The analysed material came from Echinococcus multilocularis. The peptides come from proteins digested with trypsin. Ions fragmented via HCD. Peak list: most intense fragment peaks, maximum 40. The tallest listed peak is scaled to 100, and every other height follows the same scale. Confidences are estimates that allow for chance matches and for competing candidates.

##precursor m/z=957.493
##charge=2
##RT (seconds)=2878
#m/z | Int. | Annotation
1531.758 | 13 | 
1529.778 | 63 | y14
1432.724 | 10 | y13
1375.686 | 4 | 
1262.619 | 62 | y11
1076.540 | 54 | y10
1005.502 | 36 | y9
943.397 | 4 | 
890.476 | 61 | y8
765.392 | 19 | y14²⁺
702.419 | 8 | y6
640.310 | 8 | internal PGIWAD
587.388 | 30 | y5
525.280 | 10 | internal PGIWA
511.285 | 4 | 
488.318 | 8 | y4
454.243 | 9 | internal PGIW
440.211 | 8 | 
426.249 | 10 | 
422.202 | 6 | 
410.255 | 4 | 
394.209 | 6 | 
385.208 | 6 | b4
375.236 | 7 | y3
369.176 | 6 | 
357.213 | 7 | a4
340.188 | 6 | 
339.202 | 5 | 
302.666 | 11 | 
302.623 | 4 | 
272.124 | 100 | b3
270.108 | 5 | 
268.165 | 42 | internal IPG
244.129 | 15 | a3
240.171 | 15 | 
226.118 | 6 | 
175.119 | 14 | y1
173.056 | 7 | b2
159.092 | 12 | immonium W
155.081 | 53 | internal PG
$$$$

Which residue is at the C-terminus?
R (arginine).

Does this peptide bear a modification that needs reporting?
None.

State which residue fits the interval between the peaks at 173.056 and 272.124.
The spacing of 99.068 matches valine (V), whose residue mass is 99.068.

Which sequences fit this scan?
GDVIPGIWADGMDVLTVR (firm)

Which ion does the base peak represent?
At m/z 272.124 the ion is b3, which denotes the first 3 residues (GDV), charge 1+.

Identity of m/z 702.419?
m/z 702.419 is y6: the last 6 residues (DVLTVR), charge 1+.

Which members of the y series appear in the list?
y1, y3, y4, y5, y6, y8, y9, y10, y11, y13 and y14.